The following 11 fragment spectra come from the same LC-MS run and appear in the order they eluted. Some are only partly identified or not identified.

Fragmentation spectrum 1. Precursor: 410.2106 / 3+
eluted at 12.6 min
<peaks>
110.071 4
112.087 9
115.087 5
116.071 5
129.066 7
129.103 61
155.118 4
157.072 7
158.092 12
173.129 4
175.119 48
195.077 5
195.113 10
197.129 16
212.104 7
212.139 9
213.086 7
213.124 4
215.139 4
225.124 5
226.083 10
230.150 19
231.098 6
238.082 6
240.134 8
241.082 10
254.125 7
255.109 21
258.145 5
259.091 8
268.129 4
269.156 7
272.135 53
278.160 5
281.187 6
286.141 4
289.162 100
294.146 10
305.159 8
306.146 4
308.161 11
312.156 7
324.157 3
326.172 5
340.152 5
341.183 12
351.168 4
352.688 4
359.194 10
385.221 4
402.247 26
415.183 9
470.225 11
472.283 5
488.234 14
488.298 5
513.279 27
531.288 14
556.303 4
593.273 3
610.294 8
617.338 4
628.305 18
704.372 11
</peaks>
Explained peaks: 112.087 immonium R-NH3 | 158.092 y1-NH3+ | 175.119 y1+ | 212.139 b2-H2O+ | 213.124 b2-NH3+ | 230.150 b2+ | 231.098 int. EE-CO | 240.134 int. KE-H2O | 241.082 int. EE-H2O | 258.145 int. KE | 259.091 int. EE | 272.135 y2-NH3+ | 289.162 y2+ | 306.146 y5-NH3++ | 340.152 int. EIN[Ammonia-loss] | 341.183 b3-H2O+ | 359.194 b3+ | 385.221 y3-NH3+ | 402.247 y3+ | 470.225 b4-H2O+ | 488.234 b4+ | 513.279 y4-H2O+ | 531.288 y4+ | 610.294 y5-H2O+ | 628.305 y5+
ID: TKEEIN[Ammonia-loss]ELNR
Reliability: moderate

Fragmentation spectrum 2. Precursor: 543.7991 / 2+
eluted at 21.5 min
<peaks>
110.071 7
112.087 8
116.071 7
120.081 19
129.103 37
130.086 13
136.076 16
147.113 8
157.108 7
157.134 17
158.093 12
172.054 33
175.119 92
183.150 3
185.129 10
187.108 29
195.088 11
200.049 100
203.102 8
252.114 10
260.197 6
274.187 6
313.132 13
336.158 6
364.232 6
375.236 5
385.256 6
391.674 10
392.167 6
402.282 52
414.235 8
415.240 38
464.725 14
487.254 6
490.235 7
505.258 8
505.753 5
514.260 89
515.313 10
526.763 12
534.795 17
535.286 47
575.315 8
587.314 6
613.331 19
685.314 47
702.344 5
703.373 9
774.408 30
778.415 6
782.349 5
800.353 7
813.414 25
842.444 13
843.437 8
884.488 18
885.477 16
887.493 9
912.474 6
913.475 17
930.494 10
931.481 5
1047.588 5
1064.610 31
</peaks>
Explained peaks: 112.087 immonium R-NH3 | 136.076 immonium Y | 157.108 y1-H2O+ | 157.134 a2+ | 158.093 y1-NH3+ | 175.119 y1+ | 185.129 b2+ | 274.187 y2+ | 385.256 y3-NH3+ | 402.282 y3+ | 487.254 y8++ | 534.795 precursor-H2O++ | 535.286 precursor-NH3++ | 685.314 b6+ | 813.414 b7+ | 884.488 a8+ | 912.474 b8+
ID: LASYLDKVR + a sodium ion in place of a proton (+21.982 Da) (site open)
Reliability: strong

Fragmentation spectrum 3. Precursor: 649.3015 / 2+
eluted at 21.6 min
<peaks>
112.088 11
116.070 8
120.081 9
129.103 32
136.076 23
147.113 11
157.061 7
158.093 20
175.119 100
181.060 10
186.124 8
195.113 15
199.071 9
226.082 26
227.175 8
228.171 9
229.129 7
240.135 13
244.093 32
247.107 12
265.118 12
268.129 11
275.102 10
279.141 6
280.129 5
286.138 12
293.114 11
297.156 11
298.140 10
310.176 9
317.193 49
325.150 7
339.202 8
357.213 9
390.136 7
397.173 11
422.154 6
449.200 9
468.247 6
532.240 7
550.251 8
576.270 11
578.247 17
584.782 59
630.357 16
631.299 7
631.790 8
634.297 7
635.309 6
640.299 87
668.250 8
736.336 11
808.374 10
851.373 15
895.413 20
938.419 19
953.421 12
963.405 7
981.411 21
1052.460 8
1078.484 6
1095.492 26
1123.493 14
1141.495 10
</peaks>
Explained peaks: 112.088 immonium R-NH3 | 158.093 y1-NH3+ | 175.119 y1+ | 226.082 b2-H2O+ | 229.129 y2-NH3+ | 244.093 b2+ | 317.193 y3+ | 325.150 b3-H2O+ | 576.270 y11-NH3++ | 584.782 y11++ | 630.357 y6+ | 640.299 precursor-H2O++ | 668.250 b6+ | 938.419 y9-NH3+ | 953.421 a9+ | 963.405 b9-H2O+ | 981.411 b9+ | 1052.460 b10+ | 1095.492 a11+ | 1123.493 b11+
ID: ENVSSEALEAAR plus a sodium ion in place of a proton (+21.982 Da), site not determined
Reliability: strong

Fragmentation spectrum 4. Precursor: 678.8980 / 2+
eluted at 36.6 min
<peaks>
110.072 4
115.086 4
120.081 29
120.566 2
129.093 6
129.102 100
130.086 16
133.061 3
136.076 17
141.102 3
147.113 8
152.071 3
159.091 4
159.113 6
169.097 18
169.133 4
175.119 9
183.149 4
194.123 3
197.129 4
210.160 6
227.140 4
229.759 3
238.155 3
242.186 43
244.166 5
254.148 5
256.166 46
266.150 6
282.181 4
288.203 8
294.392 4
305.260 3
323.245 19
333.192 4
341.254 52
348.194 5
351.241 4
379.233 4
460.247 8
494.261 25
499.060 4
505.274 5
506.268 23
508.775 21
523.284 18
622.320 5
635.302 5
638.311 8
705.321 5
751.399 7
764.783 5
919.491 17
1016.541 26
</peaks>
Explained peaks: 120.081 immonium F | 129.102 y1-H2O+ | 130.086 y1-NH3+ | 141.102 int. PA-CO | 147.113 y1+ | 169.097 int. PA | 169.133 int. VP-CO | 197.129 int. VP | 242.186 b2+ | 266.150 int. PPA | 282.181 int. PAL | 323.245 b3-H2O+ | 341.254 b3+ | 351.241 b7-H2O++ | 379.233 int. PPAL | 460.247 y8++ | 494.261 int. PPALN[Deamidated] | 505.274 y4-H2O+ | 508.775 y9++ | 523.284 y4+ | 622.320 int. PPALN[Deamidated]Q | 638.311 y5+ | 751.399 y6+ | 919.491 y8+ | 1016.541 y9+
ID: LKVPPALN[Deamidated]QFTK
Reliability: very strong

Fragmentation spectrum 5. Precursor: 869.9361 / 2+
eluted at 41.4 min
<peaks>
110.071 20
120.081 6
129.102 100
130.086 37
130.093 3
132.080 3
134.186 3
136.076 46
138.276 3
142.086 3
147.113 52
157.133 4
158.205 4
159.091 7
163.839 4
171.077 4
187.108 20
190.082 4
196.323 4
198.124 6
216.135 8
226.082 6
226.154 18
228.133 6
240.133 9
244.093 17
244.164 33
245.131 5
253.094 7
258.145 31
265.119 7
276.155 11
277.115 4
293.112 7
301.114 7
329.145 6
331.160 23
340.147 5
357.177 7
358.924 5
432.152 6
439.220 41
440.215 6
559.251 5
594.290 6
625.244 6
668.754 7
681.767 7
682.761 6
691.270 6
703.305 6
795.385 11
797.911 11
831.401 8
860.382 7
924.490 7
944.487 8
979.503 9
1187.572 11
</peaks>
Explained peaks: 129.102 y1-H2O+ | 130.086 y1-NH3+ | 136.076 immonium Y | 147.113 y1+ | 198.124 b2-H2O+ | 216.135 b2+ | 226.082 int. NE-H2O | 228.133 int. IN | 244.093 int. NE | 245.131 int. ML | 258.145 y2-H2O+ | 265.119 int. YE-CO | 276.155 y2+ | 293.112 int. YE | 301.114 int. N[Deamidated]GQ | 331.160 b3+ | 357.177 int. INE | 432.152 int. N[Deamidated]GQM | 439.220 y3+ | 594.290 b11++ | 795.385 y6+ | 831.401 b8+ | 944.487 b9+ | 979.503 y8+ | 1187.572 b11+
ID: KSN[Deamidated]GQMLAINEIYEK
Reliability: very strong

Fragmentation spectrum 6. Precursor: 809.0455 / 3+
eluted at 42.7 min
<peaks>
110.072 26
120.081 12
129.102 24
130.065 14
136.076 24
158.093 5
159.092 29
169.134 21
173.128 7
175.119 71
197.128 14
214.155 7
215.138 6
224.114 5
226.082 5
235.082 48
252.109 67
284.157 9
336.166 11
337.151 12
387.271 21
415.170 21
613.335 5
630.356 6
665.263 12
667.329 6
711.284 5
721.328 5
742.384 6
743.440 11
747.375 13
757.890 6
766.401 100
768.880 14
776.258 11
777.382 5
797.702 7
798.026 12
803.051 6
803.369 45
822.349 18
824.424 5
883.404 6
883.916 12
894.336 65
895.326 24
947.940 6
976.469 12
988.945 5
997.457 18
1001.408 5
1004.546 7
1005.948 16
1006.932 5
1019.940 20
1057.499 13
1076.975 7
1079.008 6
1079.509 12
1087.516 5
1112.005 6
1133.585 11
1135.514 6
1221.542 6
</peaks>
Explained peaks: 110.072 immonium H | 120.081 immonium F | 136.076 immonium Y | 158.093 y1-NH3+ | 175.119 y1+ | 224.114 a2+ | 235.082 b2-NH3+ | 252.109 b2+ | 387.271 y3+ | 415.170 b3+ | 613.335 y5-NH3+ | 630.356 y5+ | 665.263 b5+ | 711.284 b13++ | 743.440 y6+ | 757.890 y13-NH3++ | 766.401 y13++ | 803.051 precursor-H2O+++ | 803.369 precursor-NH3+++ | 894.336 b8+ | 947.940 y17-NH3++ | 997.457 y18-NH3++ | 1004.546 y8+ | 1019.940 b18++ | 1079.008 y19-NH3++ | 1079.509 y19-NH3++ iso1 | 1087.516 y19++ | 1133.585 y9+
ID: NHYVEGGDAGNRENFINELVR with a sodium ion in place of a proton (+21.982 Da); the site is not settled
Reliability: strong

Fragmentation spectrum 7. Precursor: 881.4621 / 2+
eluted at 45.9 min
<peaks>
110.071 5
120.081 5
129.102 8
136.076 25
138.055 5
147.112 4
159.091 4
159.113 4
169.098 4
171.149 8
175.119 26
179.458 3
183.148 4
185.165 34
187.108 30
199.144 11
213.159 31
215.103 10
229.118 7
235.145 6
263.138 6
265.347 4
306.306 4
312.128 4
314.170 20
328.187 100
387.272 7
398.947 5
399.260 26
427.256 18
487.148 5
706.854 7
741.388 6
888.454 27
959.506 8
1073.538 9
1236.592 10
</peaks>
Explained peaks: 136.076 immonium Y | 171.149 int. VV-CO | 175.119 y1+ | 185.165 a2+ | 187.108 int. DV-CO | 199.144 int. VV | 213.159 b2+ | 215.103 int. DV | 229.118 int. LD | 235.145 int. VY-CO | 263.138 int. VY | 314.170 int. DVV | 328.187 b3+ | 387.272 y3+ | 399.260 a4+ | 427.256 b4+ | 888.454 y7+ | 1073.538 y9+ | 1236.592 y10+
ID: VLDVVYNASNNE[Carbamidomethyl]LVR
Reliability: moderate

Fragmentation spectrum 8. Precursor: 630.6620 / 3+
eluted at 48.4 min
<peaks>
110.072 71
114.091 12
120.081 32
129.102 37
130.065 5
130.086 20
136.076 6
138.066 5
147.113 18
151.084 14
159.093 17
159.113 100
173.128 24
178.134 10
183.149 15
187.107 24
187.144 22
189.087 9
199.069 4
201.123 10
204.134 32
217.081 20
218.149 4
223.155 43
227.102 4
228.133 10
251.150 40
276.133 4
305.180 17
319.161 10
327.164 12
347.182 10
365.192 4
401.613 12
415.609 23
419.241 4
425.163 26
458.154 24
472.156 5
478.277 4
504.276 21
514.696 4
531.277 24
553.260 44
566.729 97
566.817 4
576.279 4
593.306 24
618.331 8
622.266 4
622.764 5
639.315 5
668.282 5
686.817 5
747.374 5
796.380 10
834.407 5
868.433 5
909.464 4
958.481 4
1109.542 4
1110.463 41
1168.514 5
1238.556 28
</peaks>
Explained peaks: 110.072 immonium H | 120.081 immonium F | 129.102 y1-H2O+ | 130.086 y1-NH3+ | 147.113 y1+ | 187.107 y2-NH3+ | 204.134 y2+ | 223.155 a2+ | 251.150 b2+ | 305.180 y3+ | 347.182 b3-H2O+ | 365.192 b3+ | 478.277 b4+ | 553.260 y5+ | 576.279 b5-NH3+ | 593.306 b5+ | 668.282 y6+ | 796.380 y7+ | 868.433 b7+ | 909.464 y8+
ID: HLNLDFQLIKDPETGK + a sodium ion in place of a proton (+21.982 Da) (site open)
Reliability: strong

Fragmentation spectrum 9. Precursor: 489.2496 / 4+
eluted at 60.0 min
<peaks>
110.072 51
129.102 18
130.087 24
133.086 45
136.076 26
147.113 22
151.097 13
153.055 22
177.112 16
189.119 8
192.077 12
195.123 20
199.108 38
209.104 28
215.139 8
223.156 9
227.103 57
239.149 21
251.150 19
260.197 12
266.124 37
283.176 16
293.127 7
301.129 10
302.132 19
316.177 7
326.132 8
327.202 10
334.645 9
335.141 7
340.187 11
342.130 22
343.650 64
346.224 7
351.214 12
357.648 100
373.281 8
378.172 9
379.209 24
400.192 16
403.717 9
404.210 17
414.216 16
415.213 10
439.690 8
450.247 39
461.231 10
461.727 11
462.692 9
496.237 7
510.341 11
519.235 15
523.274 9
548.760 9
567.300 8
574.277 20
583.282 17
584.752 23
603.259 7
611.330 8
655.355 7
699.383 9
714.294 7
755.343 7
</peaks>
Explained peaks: 110.072 immonium H | 129.102 y1-H2O+ | 130.087 y1-NH3+ | 136.076 immonium Y | 147.113 y1+ | 209.104 b2+ | 260.197 y2+ | 266.124 b3+ | 340.187 int. IPE | 342.130 int. PED | 351.214 a4+ | 357.648 b7++ | 373.281 y3+ | 379.209 b4+ | 414.216 int. LYH | 450.247 b5+ | 510.341 y4+ | 584.752 b11++ | 714.294 b7+
ID: AHGLAPEIPEDLYHLIK + a calcium ion in place of two protons (+37.947 Da) (site open)
Reliability: strong

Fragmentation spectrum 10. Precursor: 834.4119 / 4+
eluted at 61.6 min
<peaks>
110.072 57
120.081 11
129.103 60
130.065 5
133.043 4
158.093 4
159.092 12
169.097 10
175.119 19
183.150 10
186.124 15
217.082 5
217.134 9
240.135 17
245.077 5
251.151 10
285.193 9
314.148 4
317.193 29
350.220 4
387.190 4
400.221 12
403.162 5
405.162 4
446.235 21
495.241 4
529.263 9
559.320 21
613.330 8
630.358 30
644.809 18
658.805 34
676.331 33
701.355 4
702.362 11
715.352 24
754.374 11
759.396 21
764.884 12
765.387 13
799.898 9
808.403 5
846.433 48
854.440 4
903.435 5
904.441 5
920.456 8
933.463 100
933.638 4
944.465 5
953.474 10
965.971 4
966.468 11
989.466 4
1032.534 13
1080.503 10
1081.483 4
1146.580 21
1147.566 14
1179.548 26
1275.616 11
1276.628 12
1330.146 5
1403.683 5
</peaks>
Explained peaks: 110.072 immonium H | 120.081 immonium F | 133.043 immonium C(cam) | 158.093 y1-NH3+ | 159.092 immonium W | 169.097 b2-NH3+ | 175.119 y1+ | 186.124 b2+ | 217.082 int. SE | 245.077 int. DE | 251.151 int. HL | 285.193 b3+ | 317.193 y3+ | 350.220 int. VHL | 387.190 b7++ | 400.221 b4+ | 403.162 int. SWE | 405.162 int. PFC[Carbamidomethyl] | 446.235 y4+ | 529.263 b5+ | 559.320 y5+ | 613.330 y6-NH3+ | 630.358 y6+ | 658.805 b11++ | 676.331 b6+ | 702.362 y13++ | 715.352 b12++ | 754.374 int. PFC[Carbamidomethyl]VHL | 759.396 y7+ | 764.884 b13++ | 765.387 b13++ iso1 | 799.898 b14-NH3++ | 808.403 b14++ | 846.433 y8+ | 903.435 y16++ | 920.456 b8+ | 933.463 y9+ | 944.465 y17-NH3++ | 965.971 b16++ | 966.468 b16++ iso1 | 1032.534 y10+ | 1146.580 y11+ | 1179.548 b10+ | 1275.616 y12+ | 1276.628 y12+ iso1
ID: KGVDEFPFC[Carbamidomethyl]VHLVSWEKENVSSEALEAAR isolated at M+1
Reliability: very strong

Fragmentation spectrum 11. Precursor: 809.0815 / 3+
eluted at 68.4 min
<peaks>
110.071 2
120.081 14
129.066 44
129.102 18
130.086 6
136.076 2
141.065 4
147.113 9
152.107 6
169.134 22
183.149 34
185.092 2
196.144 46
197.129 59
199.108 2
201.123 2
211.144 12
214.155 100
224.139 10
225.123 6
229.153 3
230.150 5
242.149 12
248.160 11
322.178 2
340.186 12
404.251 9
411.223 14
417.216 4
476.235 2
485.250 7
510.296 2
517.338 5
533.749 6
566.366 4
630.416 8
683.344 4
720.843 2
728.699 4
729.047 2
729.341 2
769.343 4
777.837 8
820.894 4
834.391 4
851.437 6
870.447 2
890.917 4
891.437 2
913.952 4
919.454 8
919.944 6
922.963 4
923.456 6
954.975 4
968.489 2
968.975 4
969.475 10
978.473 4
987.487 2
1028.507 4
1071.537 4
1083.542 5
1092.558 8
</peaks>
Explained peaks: 120.081 immonium F | 129.102 y1-H2O+ | 130.086 y1-NH3+ | 147.113 y1+ | 214.155 a2+ | 224.139 b2-H2O+ | 225.123 b2-NH3+ | 230.150 y2-H2O+ | 242.149 b2+ | 248.160 y2+ | 322.178 b3-NH3+ | 340.186 int. PIE | 404.251 y4+ | 411.223 int. PIEA | 510.296 int. PIEAV | 517.338 y5+ | 630.416 y6+ | 728.699 y19+++ | 913.952 y16-H2O++ | 922.963 y16++ | 954.975 b16++ | 978.473 y17-H2O++ | 987.487 y17++ | 1083.542 y19-H2O++ | 1092.558 y19++
ID: QIPIEAVFQKDEMIDIIGVTK with a calcium ion in place of two protons (+37.947 Da); the site is not settled
Reliability: weak

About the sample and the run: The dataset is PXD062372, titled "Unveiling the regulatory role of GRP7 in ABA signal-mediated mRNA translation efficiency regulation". The sample originates from Arabidopsis thaliana. The study examines how abscisic acid signalling regulates mRNA translation efficiency in Arabidopsis through the RNA-binding proteins GRP7 and GRP8. In this proteomics part, FLAG-tagged ribosomal protein eL18 was immunoprecipitated from transgenic seedlings to identify ribosome-associated proteins, with wild-type Col-0 seedlings as the negative control. Anti-FLAG immunoprecipitation from three-day-old seedlings; elution in SDS buffer, Coomassie gel, in-gel DTT reduction, iodoacetamide alkylation, trypsin digestion, acetonitrile peptide extraction; nanoLC-MS/MS on Q Exactive. Peptides were generated by digestion with trypsin. The experiment used HCD for fragmentation.